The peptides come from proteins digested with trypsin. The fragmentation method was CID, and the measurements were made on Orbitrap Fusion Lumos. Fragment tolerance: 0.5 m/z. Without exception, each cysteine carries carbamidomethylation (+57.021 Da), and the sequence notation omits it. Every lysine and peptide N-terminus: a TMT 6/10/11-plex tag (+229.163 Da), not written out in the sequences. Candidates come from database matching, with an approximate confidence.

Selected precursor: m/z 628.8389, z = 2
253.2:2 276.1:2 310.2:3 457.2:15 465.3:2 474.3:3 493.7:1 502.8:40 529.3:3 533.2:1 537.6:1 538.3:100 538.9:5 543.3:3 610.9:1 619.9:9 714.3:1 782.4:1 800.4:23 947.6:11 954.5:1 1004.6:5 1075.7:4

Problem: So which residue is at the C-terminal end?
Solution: Y, tyrosine.

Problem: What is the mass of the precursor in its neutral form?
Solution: Multiplying (m/z − 1.00728) by 2 gives a neutral mass of 1255.663 Da.

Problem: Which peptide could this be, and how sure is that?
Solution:
1. ALETGVFGAY - secure

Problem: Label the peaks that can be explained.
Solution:
253.2 y2
310.2 y3
457.2 y4
543.3 b3
800.4 b6
947.6 b7
1004.6 b8
1075.7 b9
619.9 prec-H2O 2+

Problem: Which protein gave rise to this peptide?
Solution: Formimidoyltransferase-cyclodeaminase (Ftcd, O88618), residues 486 to 495.

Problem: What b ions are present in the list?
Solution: b3, b6, b7, b8 and b9.

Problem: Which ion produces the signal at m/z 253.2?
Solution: At m/z 253.2: y2, corresponding to the last 2 residues (AY), charge 1+.